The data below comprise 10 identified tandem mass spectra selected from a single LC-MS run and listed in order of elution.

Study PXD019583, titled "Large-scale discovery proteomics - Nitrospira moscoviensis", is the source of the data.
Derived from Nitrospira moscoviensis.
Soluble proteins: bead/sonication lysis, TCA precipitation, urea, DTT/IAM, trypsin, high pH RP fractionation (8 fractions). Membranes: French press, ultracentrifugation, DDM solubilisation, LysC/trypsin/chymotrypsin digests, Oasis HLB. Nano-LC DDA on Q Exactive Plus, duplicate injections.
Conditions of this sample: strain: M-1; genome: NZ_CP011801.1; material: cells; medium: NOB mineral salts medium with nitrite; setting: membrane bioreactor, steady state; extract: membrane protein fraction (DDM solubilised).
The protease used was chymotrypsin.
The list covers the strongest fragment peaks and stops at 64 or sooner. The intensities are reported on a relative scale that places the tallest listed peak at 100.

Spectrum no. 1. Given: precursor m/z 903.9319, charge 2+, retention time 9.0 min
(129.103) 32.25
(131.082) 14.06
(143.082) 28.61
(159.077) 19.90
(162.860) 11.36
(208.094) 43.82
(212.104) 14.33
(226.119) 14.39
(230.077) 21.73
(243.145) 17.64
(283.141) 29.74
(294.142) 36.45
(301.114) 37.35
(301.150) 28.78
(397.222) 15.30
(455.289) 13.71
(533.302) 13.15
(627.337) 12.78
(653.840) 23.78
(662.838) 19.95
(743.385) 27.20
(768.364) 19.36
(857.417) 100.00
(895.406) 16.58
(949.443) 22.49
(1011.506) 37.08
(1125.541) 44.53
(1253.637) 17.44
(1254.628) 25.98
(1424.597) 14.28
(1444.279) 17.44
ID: AAGTATNRNPGNKANDAY with an M+1 precursor
Estimated confidence: 90%
Cleavages seen: 8 of 17
Protein: Alginate export domain-containing protein (NITMOv2_4425, A0A0K2GIM6)
Species: Nitrospira moscoviensis
Ions assigned: 949.443: y9 | 143.082: b2 | 301.150: b4 | 743.385: b8 | 857.417: b9 | 1011.506: b11 | 1125.541: b12 | 1253.637: b13 | 662.838: b14(2+) | 283.141: b4-H2O | 653.840: b14-H2O(2+) | 768.364: b16-H2O(2+) | 131.082: int(GT-CO) | 159.077: int(GT) | 212.104: int(NP) | 230.077: int(ND) | 243.145: int(NK) | 301.114: int(AND) | 397.222: int(PGNK)

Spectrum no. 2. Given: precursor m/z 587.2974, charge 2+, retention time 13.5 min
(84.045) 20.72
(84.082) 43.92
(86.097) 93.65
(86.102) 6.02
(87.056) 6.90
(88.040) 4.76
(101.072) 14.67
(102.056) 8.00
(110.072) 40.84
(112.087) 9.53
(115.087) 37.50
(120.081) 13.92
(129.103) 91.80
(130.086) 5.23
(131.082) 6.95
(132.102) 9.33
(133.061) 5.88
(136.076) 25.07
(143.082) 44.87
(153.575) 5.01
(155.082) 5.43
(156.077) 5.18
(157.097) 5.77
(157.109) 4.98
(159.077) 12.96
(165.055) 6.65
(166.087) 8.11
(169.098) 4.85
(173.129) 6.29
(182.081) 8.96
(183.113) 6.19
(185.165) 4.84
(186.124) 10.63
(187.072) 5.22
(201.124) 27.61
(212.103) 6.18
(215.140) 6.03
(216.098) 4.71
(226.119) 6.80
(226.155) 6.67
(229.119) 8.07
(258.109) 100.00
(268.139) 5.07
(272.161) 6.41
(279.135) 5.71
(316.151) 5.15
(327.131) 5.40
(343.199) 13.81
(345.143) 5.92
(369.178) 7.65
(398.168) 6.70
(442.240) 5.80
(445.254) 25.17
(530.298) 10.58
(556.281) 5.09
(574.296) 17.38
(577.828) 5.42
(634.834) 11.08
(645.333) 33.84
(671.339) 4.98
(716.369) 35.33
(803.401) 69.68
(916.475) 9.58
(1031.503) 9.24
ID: AADLSAAEQRAA
Estimated confidence: 99%
Cleavages seen: 7 of 11
Protein: Putative Outer membrane protein, OmpA/MotB family (NITMOv2_0198, A0A0K2G6R5)
Species: Nitrospira moscoviensis
Termini: one end was not made by the enzyme
Ions assigned: 445.254: y4 | 574.296: y5 | 645.333: y6 | 716.369: y7 | 803.401: y8 | 143.082: b2 | 258.109: b3 | 556.281: y5-H2O | 115.087: a2 | 131.082: int(SA-CO) | 159.077: int(SA) | 173.129: int(LS-CO) | 183.113: int(LS-H2O) | 187.072: int(AD) | 201.124: int(LS) | 229.119: int(DL) | 272.161: int(LSA) | 316.151: int(DLS) | 343.199: int(LSAA) | 84.045: imm E-H2O | 86.097: imm L/I | 88.040: imm D | 101.072: imm Q | 102.056: imm E | 112.087: imm R-NH3

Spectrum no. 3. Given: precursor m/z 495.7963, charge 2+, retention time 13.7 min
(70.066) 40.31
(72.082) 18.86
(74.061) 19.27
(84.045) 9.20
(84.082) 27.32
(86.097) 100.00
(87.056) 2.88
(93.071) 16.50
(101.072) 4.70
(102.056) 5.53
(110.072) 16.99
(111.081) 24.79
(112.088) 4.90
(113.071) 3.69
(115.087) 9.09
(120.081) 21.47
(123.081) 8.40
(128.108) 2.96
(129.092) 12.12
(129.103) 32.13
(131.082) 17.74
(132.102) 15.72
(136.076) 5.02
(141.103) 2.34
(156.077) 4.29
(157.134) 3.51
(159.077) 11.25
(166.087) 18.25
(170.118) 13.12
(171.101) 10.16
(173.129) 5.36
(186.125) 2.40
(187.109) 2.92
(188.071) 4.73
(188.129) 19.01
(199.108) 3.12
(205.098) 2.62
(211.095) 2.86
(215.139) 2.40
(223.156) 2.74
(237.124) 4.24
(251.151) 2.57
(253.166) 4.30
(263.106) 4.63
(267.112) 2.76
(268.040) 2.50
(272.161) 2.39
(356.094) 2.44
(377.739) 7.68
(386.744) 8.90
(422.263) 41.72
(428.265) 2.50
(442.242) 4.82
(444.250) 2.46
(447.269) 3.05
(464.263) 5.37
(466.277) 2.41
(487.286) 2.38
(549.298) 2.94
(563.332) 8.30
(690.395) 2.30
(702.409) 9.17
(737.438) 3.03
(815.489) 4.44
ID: SAIRVARAF
Estimated confidence: 95%
Cleavages seen: 6 of 8
Protein: Glutamate-1-semialdehyde 2,1-aminomutase (hemL, A0A0K2GJ57)
Species: Nitrospira moscoviensis
Termini: one end was not made by the enzyme
Ions assigned: 166.087: y1 | 237.124: y2 | 464.263: y4 | 563.332: y5 | 159.077: b2 | 272.161: b3 | 428.265: b4 | 377.739: b7(2+) | 702.409: y6-NH3 | 815.489: y7-NH3 | 737.438: b7-NH3 | 131.082: a2 | 487.286: parent-NH3(2+) | 72.082: imm V | 86.097: imm L/I | 112.088: imm R-NH3 | 120.081: imm F

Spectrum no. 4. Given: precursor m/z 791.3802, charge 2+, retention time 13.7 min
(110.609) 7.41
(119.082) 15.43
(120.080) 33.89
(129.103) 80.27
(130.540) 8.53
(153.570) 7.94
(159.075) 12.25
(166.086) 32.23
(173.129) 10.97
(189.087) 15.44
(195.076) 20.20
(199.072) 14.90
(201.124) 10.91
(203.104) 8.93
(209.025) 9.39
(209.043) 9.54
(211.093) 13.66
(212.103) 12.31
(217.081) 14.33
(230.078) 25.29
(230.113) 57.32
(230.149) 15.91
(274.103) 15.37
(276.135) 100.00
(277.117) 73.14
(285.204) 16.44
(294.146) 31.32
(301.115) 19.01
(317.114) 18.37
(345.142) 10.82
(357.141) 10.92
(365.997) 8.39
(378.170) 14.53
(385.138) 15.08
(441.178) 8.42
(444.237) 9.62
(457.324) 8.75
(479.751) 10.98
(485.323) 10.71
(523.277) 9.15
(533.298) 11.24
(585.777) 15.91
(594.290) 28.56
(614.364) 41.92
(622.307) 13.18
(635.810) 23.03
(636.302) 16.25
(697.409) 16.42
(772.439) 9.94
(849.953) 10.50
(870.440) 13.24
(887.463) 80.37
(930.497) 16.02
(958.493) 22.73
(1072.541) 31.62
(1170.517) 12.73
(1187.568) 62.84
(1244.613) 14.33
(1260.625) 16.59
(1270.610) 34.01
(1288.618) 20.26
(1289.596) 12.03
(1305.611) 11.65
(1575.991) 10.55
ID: KRSLETGDANDTQF
Estimated confidence: 99%
Cleavages seen: 10 of 13
Protein: Putative Nitrite oxidoreductase, membrane subunit (NITMOv2_3624, A0A0K2GGE5)
Species: Nitrospira moscoviensis
Termini: one end was not made by the enzyme
Ions assigned: 166.086: y1 | 294.146: y2 | 285.204: b2 | 485.323: b4 | 614.364: b5 | 772.439: b7 | 887.463: b8 | 444.237: b8(2+) | 958.493: b9 | 479.751: b9(2+) | 1072.541: b10 | 1187.568: b11 | 594.290: b11(2+) | 1288.618: b12 | 276.135: y2-H2O | 277.117: y2-NH3 | 378.170: y3-NH3 | 697.409: b6-H2O | 870.440: b8-NH3 | 585.777: b11-NH3(2+) | 1270.610: b12-H2O | 635.810: b12-H2O(2+) | 636.302: b12-NH3(2+) | 457.324: a4 | 930.497: a9 | 1260.625: a12 | 159.075: int(TG) | 173.129: int(SL-CO) | 189.087: int(DT-CO) | 199.072: int(DT-H2O) | 201.124: int(SL) | 212.103: int(TQ-H2O) | 217.081: int(DT) | 230.078: int(ND) | 230.113: int(TQ) | 274.103: int(TGD) | 301.115: int(DAN) | 345.142: int(DTQ) | 120.080: imm F

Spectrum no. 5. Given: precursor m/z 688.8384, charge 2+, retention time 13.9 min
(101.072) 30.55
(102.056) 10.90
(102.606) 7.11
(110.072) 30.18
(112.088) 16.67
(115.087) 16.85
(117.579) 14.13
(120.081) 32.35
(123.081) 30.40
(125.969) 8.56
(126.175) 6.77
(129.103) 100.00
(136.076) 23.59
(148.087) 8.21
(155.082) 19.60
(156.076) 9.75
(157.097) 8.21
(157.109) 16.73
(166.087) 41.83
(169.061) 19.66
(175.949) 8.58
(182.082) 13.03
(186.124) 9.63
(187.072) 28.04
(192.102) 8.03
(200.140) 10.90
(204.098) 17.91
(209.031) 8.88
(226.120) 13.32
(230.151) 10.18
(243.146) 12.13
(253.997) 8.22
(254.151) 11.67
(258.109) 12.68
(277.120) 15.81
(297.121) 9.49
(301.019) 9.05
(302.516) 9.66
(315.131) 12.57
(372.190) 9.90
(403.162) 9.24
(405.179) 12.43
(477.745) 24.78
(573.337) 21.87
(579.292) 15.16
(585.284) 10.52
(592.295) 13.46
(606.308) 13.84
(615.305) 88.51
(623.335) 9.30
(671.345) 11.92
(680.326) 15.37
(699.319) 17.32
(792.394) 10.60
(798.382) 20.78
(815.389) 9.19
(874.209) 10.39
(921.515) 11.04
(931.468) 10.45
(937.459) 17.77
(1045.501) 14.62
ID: (+27.99)-SAQNRNVRQEF
Estimated confidence: 90%
Cleavages seen: 7 of 10
Protein: Uncharacterized protein (NITMOv2_0954, A0A0K2G8V4)
Species: Nitrospira moscoviensis
Ions assigned: 166.087: y1 | 579.292: y4 | 792.394: y6 | 187.072: b2 | 315.131: b3 | 585.284: b5 | 699.319: b6 | 798.382: b7 | 477.745: b8(2+) | 606.308: b10(2+) | 277.120: y2-H2O | 405.179: y3-H2O | 931.468: y7-NH3 | 1045.501: y8-NH3 | 169.061: b2-H2O | 297.121: b3-H2O | 937.459: b8-NH3 | 680.326: parent-NH3(2+) | 101.072: imm Q | 102.056: imm E | 112.088: imm R-NH3 | 120.081: imm F

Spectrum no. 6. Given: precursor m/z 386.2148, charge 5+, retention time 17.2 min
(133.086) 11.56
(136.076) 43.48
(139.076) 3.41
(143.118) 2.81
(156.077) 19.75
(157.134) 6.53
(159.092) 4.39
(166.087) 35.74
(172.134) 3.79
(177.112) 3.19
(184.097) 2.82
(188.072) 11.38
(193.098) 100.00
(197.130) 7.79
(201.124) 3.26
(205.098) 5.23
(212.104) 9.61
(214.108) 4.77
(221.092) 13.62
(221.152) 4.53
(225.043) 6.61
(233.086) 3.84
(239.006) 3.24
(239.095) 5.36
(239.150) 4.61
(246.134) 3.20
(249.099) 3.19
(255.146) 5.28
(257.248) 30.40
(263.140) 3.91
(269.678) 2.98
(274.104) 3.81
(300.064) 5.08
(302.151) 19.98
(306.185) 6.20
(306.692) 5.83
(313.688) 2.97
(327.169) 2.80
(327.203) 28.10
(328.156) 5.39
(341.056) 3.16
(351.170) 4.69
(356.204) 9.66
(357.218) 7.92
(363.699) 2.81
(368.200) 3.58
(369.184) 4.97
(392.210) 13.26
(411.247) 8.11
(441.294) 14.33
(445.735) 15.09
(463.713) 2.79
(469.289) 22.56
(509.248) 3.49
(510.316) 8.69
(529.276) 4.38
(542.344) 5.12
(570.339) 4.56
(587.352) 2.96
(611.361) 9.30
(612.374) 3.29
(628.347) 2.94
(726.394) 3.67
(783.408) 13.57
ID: TKKSVPNFEIGDTVRVH
Estimated confidence: 90%
Cleavages seen: 7 of 16
Protein: Large ribosomal subunit protein bL19 (rplS, A0A0K2GG95)
Species: Nitrospira moscoviensis
Termini: one end was not made by the enzyme
Ions assigned: 156.077: y1 | 255.146: y2 | 411.247: y3 | 510.316: y4 | 611.361: y5 | 306.185: y5(2+) | 726.394: y6 | 363.699: y6(2+) | 783.408: y7 | 392.210: y7(2+)

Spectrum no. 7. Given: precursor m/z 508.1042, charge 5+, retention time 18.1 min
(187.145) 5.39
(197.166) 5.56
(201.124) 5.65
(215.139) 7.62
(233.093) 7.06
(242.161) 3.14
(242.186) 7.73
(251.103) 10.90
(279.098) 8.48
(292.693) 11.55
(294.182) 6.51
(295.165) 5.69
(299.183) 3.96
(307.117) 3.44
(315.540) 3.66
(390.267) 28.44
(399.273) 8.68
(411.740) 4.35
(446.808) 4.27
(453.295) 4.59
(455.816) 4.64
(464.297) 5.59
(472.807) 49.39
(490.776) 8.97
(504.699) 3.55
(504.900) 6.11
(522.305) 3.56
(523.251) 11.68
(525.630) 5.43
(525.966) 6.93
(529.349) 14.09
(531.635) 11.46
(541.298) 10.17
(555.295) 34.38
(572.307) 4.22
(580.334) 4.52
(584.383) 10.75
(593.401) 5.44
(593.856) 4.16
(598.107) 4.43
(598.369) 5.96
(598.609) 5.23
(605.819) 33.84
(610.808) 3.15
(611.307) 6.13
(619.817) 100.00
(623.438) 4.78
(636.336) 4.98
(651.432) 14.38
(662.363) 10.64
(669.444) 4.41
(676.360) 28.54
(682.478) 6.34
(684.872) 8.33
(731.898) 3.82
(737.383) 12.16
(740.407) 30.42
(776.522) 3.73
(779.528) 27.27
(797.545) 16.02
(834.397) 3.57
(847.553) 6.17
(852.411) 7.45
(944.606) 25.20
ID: RIGRNPQTGEEIKIPAKRVVKF
Estimated confidence: 99%
Cleavages seen: 12 of 21
Protein: Viral histone-like protein (hupB, A0A0K2GIF8)
Species: Nitrospira moscoviensis
Termini: one end was not made by the enzyme
Ions assigned: 294.182: y2 | 776.522: y6 | 847.553: y7 | 944.606: y8 | 472.807: y8(2+) | 315.540: y8(3+) | 529.349: y9(2+) | 593.401: y10(2+) | 242.161: b4(2+) | 299.183: b5(2+) | 411.740: b7(2+) | 490.776: b9(2+) | 555.295: b10(2+) | 619.817: b11(2+) | 676.360: b12(2+) | 740.407: b13(2+) | 531.635: b14(3+) | 464.297: y8-NH3(2+) | 580.334: b5-NH3 | 610.808: b11-H2O(2+) | 611.307: b11-NH3(2+) | 731.898: b13-NH3(2+) | 504.699: parent-NH3(5+) | 242.186: int(IK) | 453.295: int(PAKR) | 651.432: int(PAKRVV) | 504.900: parent-NH3(5+) iso1

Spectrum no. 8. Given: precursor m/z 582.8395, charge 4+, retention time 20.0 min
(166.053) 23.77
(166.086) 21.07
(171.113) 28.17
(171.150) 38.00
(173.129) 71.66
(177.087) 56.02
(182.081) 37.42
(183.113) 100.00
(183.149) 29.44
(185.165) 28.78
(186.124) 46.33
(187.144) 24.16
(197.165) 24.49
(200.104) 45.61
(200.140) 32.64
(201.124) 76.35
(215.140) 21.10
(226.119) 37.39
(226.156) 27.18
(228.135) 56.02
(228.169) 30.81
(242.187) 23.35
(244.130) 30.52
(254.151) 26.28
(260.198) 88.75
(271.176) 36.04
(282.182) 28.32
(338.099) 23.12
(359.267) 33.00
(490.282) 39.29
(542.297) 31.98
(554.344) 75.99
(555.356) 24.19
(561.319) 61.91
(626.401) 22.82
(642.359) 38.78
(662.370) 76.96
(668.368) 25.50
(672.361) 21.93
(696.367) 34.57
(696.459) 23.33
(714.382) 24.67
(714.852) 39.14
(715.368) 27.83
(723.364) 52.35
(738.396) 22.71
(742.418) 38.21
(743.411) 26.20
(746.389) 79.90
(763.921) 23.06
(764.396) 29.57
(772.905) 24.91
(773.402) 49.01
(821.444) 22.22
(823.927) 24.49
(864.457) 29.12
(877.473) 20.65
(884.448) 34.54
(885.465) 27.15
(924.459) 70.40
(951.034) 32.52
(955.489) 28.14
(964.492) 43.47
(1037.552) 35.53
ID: KAAGVDGSVRVKDLSEDKIVKL with an M+1 precursor
Estimated confidence: 90%
Cleavages seen: 9 of 21
Protein: Small ribosomal subunit protein uS13 (rpsM, A0A0K2G9N0)
Species: Nitrospira moscoviensis
Ions assigned: 260.198: y2 | 359.267: y3 | 951.034: y17(2+) | 200.140: b2 | 271.176: b3 | 542.297: b6 | 642.359: b13(2+) | 742.418: b15(2+) | 864.457: b17(2+) | 242.187: y2-H2O | 228.169: y4-NH3(2+) | 183.113: b2-NH3 | 254.151: b3-NH3 | 200.104: int(AAG) | 226.119: int(GSV-H2O) | 228.135: int(AGV) | 244.130: int(GSV)

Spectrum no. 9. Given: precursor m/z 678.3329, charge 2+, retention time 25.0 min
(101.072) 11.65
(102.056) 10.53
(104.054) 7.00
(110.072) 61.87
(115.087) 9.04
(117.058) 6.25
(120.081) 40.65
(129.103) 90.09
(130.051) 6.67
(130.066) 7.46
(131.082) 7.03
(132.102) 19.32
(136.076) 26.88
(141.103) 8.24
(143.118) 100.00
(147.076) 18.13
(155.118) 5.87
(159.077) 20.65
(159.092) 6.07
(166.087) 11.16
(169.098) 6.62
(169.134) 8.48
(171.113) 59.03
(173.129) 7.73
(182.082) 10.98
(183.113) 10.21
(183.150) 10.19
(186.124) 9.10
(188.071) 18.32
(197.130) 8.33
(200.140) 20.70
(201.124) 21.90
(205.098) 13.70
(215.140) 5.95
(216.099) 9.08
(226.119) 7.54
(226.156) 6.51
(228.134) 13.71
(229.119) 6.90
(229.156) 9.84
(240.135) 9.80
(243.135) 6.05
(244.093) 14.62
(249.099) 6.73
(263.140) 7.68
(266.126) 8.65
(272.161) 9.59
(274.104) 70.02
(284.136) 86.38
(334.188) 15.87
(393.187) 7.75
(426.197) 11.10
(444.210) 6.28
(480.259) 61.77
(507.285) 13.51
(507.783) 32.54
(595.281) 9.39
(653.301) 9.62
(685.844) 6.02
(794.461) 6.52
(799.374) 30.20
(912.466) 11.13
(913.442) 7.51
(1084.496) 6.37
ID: AVTGDLGFDPVHQ
Estimated confidence: 99%
Cleavages seen: 8 of 12
Protein: Aconitate hydratase A (acnA, A0A0K2G845)
Species: Nitrospira moscoviensis
Termini: one end was not made by the enzyme
Ions assigned: 147.076: y1 | 284.136: y2 | 480.259: y4 | 595.281: y5 | 799.374: y7 | 912.466: y8 | 171.113: b2 | 272.161: b3 | 444.210: b5 | 130.051: y1-NH3 | 266.126: y2-H2O | 426.197: b5-H2O | 143.118: a2 | 131.082: int(TG-CO) | 159.077: int(TG) | 169.134: int(PV-CO) | 173.129: int(VT-CO) | 183.113: int(VT-H2O) | 197.130: int(PV) | 201.124: int(VT) | 205.098: int(GF) | 229.119: int(DL) | 274.104: int(TGD) | 334.188: int(PVH) | 101.072: imm Q | 110.072: imm H | 120.081: imm F

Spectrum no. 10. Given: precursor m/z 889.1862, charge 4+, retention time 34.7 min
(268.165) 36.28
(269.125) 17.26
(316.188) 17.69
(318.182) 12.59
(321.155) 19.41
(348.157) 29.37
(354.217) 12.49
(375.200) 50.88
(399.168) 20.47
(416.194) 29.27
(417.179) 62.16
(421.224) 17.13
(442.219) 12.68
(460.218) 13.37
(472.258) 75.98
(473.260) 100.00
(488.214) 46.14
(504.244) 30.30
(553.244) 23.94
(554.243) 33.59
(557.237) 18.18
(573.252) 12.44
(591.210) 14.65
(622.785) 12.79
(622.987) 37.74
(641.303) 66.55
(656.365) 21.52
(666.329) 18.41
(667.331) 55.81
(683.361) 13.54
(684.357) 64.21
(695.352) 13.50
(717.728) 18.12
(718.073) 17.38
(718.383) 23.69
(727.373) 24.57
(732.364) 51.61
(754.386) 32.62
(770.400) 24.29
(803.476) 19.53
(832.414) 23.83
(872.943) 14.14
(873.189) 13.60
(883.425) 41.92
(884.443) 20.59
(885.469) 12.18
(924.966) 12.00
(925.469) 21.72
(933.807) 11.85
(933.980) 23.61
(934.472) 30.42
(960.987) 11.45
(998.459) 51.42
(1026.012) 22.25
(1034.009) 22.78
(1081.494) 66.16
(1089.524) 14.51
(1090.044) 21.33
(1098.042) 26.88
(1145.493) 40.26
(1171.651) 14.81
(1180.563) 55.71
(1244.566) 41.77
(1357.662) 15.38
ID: EARGRRDGQALQNWLDAEQIVM(+15.99)DEIHEARE with an M+2 precursor
Estimated confidence: 90%
Cleavages seen: 12 of 29
Protein: DUF2934 domain-containing protein (NITMOv2_3827, A0A0K2GGZ9)
Species: Nitrospira moscoviensis
Ions assigned: 375.200: y3 | 504.244: y4 | 641.303: y5 | 321.155: y5(2+) | 754.386: y6 | 883.425: y7 | 442.219: y7(2+) | 998.459: y8 | 1145.493: y9 | 573.252: y9(2+) | 1244.566: y10 | 622.785: y10(2+) | 421.224: b7(2+) | 933.980: b16(2+) | 622.987: b16(3+) | 1034.009: b18(2+) | 1098.042: b19(2+) | 732.364: b19(3+) | 1081.494: y9-CH4SO | 1180.563: y10-CH4SO | 924.966: b16-H2O(2+) | 960.987: b17-NH3(2+) | 1089.524: b19-NH3(2+) | 925.469: b16-H2O(2+) iso1